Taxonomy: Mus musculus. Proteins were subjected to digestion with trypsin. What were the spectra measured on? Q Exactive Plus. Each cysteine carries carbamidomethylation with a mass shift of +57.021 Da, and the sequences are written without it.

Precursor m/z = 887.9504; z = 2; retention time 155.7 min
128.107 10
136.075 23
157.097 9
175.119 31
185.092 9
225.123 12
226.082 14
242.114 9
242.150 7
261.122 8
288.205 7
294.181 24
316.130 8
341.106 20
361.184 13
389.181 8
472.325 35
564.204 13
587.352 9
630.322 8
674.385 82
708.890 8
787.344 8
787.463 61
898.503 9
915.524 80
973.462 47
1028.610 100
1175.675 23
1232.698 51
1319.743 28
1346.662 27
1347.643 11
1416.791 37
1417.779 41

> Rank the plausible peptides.
ENDPSGFLQISDALIR
Confidence: very strong

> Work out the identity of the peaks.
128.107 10 ?
136.075 23 ?
157.097 9 int(PS-CO)
175.119 31 y1+
185.092 9 int(PS)
225.123 12 ?
226.082 14 b2-H2O+
242.114 9 int(PSG)
242.150 7 int(LQ)
261.122 8 ?
288.205 7 y2+
294.181 24 ?
316.130 8 ?
341.106 20 b3-H2O+
361.184 13 ?
389.181 8 int(PSGF)
472.325 35 y4+
564.204 13 ?
587.352 9 y5+
630.322 8 int(PSGFLQ)
674.385 82 y6+
708.890 8 y13++
787.344 8 ?
787.463 61 y7+
898.503 9 y8-NH3+
915.524 80 y8+
973.462 47 ?
1028.610 100 y9+
1175.675 23 y10+
1232.698 51 y11+
1319.743 28 y12+
1346.662 27 ?
1347.643 11 ?
1416.791 37 y13+
1417.779 41 ?

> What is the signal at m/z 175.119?
m/z 175.119 is y1+: the last residue (R), charge 1+.

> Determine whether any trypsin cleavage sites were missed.
Zero.

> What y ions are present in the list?
y1, y2, y4, y5, y6, y7, y8, y9, y10, y11, y12 and y13.

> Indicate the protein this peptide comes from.
E3 ubiquitin-protein ligase TRIM9 (Trim9, Q8C7M3), residues 376 to 391.